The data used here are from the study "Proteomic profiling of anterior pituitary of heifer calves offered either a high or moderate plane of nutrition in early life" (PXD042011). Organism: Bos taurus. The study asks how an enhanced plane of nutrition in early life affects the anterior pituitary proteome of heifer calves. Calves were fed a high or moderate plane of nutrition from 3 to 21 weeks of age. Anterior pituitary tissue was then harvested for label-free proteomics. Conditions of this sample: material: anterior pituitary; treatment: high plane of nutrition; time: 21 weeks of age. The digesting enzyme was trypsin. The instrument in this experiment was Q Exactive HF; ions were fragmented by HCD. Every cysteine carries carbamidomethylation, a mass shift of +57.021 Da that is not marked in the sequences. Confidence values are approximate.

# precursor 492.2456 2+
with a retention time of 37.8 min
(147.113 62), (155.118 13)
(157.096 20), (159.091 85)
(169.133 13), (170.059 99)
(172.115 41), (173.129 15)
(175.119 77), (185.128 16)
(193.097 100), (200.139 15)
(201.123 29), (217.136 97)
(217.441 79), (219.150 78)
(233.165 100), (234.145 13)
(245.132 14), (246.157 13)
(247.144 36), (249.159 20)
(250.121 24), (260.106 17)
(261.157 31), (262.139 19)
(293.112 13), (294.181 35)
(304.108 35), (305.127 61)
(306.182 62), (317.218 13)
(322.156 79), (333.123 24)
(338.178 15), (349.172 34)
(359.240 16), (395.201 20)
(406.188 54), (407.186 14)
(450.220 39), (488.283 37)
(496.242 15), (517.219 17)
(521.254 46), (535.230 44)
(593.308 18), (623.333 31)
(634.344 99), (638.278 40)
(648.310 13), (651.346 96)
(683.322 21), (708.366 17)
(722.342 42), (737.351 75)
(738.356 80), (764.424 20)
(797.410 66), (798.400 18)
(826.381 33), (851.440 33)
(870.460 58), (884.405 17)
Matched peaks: y1 (147.113), y2 (262.139), y3 (349.172), y4 (450.220), y5 (521.254), y6 (634.344), y7 (797.410), b6 (722.342), a2 (322.156), imm. W (159.091)
Proposed sequence: WYLATSDK (firm)
PTMs: none | Molecular formula: C46H66N10O14 | Calculated monoisotopic mass: 982.4760 Da | Error: +0.7 ppm | Explained intensity: 22% | Bond coverage: 7 of 7 | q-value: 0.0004 | Protein match: AP-1 complex subunit sigma-1A (AP1S1, Q1JQ98) | Residues: 18-25 | Precursor neutral mass: 982.477 Da